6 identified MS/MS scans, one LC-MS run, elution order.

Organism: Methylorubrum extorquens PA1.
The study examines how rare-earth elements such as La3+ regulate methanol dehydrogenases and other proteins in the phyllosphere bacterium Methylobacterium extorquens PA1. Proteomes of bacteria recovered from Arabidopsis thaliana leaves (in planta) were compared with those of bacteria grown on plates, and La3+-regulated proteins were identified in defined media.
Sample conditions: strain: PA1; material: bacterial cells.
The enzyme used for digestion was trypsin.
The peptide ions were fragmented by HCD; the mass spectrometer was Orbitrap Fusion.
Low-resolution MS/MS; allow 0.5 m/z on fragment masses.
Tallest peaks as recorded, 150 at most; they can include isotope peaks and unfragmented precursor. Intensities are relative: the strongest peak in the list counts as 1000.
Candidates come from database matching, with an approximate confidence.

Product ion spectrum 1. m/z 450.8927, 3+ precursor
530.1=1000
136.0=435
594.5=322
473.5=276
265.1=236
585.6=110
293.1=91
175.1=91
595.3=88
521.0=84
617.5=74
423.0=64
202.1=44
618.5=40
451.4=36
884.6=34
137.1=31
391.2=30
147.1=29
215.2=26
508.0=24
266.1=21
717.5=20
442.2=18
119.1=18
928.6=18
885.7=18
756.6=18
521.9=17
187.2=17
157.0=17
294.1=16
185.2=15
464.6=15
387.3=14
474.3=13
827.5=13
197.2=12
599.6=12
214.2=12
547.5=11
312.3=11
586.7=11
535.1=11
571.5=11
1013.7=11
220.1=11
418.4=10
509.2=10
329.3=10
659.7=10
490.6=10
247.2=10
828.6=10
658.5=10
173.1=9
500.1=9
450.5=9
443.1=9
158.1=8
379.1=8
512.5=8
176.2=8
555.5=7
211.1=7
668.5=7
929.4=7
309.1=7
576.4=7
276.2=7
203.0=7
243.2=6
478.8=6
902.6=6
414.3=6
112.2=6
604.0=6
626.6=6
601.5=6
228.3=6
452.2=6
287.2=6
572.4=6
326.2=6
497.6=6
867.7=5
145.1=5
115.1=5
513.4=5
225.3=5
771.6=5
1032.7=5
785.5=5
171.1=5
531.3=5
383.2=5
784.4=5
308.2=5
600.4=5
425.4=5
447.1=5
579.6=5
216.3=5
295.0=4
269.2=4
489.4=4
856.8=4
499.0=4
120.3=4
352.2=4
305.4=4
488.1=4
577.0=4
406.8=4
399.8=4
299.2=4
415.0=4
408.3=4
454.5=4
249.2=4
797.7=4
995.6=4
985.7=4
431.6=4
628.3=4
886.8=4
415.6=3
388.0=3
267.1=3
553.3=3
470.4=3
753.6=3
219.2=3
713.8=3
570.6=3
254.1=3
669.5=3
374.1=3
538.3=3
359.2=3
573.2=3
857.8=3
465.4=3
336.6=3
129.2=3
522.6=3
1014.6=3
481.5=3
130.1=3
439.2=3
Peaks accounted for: 136.0 (immonium Y), 147.1 (b2++), 175.1 (y1+), 265.1 (a2+), 293.1 (b2+), 391.2 (y3+), 423.0 (y7++), 473.5 (y8++), 521.0 (y9-H2O++), 530.1 (y9++), 585.6 (y10-H2O++ or y10-NH3++), 594.5 (y10++), 617.5 (y5+), 618.5 (y5+ iso1), 717.5 (b6-NH3+)
Match: YELTARPESER
Match probability: 99%
Next best: none
Cleavages seen: 7 of 10

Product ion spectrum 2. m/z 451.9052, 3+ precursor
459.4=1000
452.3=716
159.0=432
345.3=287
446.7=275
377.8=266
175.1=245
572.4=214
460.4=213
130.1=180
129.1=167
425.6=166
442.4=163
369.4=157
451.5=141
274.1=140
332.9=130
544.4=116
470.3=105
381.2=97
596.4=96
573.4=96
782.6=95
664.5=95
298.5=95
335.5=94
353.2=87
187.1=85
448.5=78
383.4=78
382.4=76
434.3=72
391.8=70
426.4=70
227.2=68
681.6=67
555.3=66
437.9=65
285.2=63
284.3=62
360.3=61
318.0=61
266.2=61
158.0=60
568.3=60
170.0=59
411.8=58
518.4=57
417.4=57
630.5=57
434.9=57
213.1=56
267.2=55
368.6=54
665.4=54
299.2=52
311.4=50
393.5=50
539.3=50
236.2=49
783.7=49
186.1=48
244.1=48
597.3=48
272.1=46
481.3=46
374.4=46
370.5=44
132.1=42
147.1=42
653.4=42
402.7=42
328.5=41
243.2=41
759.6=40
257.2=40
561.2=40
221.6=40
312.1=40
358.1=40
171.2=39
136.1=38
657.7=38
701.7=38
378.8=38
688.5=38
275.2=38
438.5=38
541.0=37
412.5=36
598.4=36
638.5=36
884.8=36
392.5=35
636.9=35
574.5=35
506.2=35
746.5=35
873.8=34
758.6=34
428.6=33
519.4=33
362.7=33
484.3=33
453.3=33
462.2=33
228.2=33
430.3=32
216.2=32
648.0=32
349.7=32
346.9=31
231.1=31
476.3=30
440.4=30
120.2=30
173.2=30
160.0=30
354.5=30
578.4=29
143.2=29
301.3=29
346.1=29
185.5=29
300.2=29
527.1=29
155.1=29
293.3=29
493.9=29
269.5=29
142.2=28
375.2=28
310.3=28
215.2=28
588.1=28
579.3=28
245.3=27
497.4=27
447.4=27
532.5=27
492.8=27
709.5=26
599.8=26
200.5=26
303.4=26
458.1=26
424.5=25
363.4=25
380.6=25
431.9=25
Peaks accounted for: 159.0 (immonium W), 175.1 (y1+), 216.2 (b2+), 274.1 (y2+), 345.3 (y3+), 353.2 (b3+), 442.4 (y4-NH3+), 459.4 (y4+), 460.4 (y4+ iso1), 481.3 (b4+), 572.4 (y5+), 573.4 (y5+ iso1), 596.4 (b5+), 597.3 (b5+ iso1), 782.6 (b6+), 783.7 (b6+ iso1)
Match: SKHQDWLNAVR
Match probability: 99%
Next best: none
Cleavages seen: 9 of 10
Taxon: Methylorubrum extorquens

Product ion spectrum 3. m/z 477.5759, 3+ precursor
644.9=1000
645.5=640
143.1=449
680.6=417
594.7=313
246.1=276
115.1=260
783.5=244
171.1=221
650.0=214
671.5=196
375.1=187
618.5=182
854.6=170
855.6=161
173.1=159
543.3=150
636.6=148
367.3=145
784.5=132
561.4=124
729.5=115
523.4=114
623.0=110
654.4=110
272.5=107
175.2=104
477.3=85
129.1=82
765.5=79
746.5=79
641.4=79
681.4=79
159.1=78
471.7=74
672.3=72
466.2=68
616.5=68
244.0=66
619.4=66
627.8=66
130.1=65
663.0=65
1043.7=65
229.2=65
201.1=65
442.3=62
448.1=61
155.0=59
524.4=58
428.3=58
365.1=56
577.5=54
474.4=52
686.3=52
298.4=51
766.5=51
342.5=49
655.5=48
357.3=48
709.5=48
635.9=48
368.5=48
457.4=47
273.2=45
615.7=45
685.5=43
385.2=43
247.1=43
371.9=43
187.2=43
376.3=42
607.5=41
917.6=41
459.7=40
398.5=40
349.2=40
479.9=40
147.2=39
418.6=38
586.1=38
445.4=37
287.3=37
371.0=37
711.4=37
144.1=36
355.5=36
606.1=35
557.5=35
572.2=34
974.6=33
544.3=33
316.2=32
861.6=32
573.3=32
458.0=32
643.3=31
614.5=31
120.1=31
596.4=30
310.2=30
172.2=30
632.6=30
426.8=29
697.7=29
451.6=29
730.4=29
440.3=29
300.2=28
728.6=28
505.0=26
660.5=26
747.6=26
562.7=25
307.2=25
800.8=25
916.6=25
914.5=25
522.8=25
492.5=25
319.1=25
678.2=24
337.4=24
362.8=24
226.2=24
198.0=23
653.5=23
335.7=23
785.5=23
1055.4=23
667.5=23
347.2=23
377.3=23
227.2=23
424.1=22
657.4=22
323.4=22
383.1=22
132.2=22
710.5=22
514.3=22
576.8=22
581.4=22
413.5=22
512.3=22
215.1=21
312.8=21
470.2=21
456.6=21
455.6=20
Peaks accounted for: 115.1 (a2+), 143.1 (b2+), 175.2 (y1+), 246.1 (y2+), 375.1 (y3+), 376.3 (y3+ iso1), 543.3 (y4-H2O+), 561.4 (y4+), 594.7 (y10++), 618.5 (y5+), 619.4 (y5+ iso1), 644.9 (y11++), 671.5 (y12-H2O++), 680.6 (y12++), 685.5 (b7+), 974.6 (y8+)
Match: AATGRLDQGWEAR
Match probability: 99%
Next best: none
Cleavages seen: 10 of 12

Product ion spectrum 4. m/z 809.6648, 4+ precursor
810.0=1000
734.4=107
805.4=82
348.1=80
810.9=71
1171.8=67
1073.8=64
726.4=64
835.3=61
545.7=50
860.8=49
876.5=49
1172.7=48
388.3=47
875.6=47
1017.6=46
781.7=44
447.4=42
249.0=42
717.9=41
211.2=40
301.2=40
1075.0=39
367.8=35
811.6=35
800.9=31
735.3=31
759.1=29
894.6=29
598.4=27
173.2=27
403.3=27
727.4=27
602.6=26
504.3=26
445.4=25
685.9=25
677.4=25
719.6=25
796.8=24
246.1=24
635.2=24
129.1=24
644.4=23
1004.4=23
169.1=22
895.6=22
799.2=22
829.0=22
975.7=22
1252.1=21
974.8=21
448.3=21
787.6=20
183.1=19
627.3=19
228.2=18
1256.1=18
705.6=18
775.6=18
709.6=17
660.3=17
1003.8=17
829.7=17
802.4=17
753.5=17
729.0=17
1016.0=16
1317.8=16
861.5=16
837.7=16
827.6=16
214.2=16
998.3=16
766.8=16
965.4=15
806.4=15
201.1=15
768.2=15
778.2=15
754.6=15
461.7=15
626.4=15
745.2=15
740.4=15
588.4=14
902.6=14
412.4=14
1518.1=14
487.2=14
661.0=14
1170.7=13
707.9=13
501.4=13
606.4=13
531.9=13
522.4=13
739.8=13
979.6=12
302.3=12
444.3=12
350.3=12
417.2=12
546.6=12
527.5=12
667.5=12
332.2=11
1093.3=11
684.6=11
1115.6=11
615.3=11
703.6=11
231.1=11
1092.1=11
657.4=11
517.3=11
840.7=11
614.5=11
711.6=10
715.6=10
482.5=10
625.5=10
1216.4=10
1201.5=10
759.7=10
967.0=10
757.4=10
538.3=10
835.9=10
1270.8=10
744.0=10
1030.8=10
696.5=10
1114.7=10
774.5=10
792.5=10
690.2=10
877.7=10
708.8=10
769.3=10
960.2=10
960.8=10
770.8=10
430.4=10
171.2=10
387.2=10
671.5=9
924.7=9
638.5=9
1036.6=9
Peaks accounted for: 211.2 (b2-NH3+), 246.1 (y2+), 367.8 (y6++), 412.4 (b8++), 522.4 (y4+), 545.7 (b11++), 598.4 (b6+), 602.6 (b12++), 726.4 (b7+), 727.4 (b7+ iso1), 734.4 (y6+), 735.3 (y6+ iso1), 768.2 (b15++), 781.7 (y22+++), 796.8 (b16++), 860.8 (b17++), 876.5 (y8+), 877.7 (y8+ iso1), 894.6 (b9+), 1036.6 (y9+), 1073.8 (y20++), 1171.8 (y22++), 1216.4 (b24++)
Match: ARPAAMKPAPVLDDTGKPIVGNC(cam)AAPDFEAR
Match probability: 99%
Next best: none
Cleavages seen: 15 of 30
Taxon: Methylorubrum extorquens

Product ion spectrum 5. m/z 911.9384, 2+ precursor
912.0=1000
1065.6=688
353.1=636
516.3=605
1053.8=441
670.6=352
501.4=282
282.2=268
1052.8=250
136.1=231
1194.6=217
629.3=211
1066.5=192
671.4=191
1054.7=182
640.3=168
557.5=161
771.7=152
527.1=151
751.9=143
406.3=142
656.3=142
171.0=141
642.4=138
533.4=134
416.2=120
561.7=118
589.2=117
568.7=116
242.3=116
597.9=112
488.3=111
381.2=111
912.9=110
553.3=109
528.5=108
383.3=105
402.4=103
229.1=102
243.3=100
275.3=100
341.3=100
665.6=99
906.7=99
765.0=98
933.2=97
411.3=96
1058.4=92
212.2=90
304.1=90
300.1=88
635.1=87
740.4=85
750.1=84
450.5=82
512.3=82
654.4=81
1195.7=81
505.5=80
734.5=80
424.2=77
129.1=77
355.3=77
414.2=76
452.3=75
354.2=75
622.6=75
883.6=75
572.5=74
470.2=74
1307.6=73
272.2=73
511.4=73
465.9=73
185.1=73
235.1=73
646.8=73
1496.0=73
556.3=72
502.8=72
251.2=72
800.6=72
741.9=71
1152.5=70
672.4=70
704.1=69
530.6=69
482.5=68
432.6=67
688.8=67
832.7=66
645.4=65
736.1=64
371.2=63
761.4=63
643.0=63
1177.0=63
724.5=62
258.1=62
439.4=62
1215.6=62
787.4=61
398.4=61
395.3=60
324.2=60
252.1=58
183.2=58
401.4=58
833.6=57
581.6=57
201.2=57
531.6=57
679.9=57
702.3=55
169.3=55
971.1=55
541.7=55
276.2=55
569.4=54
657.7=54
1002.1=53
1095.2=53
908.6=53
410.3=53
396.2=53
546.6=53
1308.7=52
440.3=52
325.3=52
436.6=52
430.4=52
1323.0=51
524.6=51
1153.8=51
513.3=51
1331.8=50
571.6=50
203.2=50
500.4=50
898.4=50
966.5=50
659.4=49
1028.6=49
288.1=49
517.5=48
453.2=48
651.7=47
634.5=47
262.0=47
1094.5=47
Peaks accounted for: 136.1 (immonium Y), 183.2 (b2+), 282.2 (b3+), 353.1 (b4+), 354.2 (b4+ iso1), 488.3 (a5+), 516.3 (b5+), 517.5 (b5+ iso1), 533.4 (y8++), 597.9 (y9++), 629.3 (b6+), 654.4 (y10++), 736.1 (y11++), 740.4 (b7-H2O+), 1065.6 (y8+), 1066.5 (y8+ iso1), 1194.6 (y9+), 1195.7 (y9+ iso1), 1307.6 (y10+), 1308.7 (y10+ iso1)
Match: (pyro)-QAVAYLEPFMEEEKR
Match probability: 99%
Next best: none
Cleavages seen: 6 of 14

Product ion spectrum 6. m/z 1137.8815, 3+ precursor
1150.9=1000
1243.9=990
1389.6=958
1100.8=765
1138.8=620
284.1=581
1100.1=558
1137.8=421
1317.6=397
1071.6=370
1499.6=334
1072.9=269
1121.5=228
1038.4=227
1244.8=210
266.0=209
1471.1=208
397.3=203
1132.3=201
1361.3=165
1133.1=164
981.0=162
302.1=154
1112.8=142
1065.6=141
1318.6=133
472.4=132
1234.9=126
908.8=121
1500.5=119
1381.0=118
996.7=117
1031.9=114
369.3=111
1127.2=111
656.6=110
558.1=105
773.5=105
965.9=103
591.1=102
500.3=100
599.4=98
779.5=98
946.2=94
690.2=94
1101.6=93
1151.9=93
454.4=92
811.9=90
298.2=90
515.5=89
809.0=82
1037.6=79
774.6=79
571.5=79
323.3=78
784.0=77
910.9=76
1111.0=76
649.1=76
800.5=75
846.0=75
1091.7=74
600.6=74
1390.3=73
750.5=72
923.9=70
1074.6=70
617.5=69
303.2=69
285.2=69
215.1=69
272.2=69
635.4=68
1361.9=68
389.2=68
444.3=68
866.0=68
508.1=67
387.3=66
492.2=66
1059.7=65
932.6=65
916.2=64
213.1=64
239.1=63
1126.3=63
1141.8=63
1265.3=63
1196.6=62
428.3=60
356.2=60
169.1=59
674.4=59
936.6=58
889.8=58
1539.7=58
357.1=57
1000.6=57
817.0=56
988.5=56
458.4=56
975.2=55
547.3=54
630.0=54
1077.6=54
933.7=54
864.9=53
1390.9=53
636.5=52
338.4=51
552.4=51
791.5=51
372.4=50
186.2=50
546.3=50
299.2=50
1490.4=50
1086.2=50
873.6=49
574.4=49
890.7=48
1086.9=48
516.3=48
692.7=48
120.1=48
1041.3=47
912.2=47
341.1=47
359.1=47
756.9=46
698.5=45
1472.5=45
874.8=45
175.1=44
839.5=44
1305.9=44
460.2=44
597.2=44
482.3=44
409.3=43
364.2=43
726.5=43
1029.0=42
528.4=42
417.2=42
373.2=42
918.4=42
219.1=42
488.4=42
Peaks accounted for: 120.1 (immonium F), 175.1 (y1+), 284.1 (b3-H2O+), 302.1 (b3+), 397.3 (b4-H2O+), 472.4 (b5+), 515.5 (y9++), 558.1 (y5+), 635.4 (b6+), 674.4 (b7-H2O+), 773.5 (y14++), 779.5 (b8+), 809.0 (y15++), 873.6 (y16++), 908.8 (y17++), 965.9 (y18++), 981.0 (y27+++), 1071.6 (y20++), 1100.1 (y21++), 1150.9 (y22++), 1243.9 (y23++), 1389.6 (y26++), 1471.1 (y27++), 1499.6 (y28++)
Match: VTTLGYGSFWTGPDLAEAGEWGSDREAAQLAR
Match probability: 90%
Next best: none
Cleavages seen: 17 of 31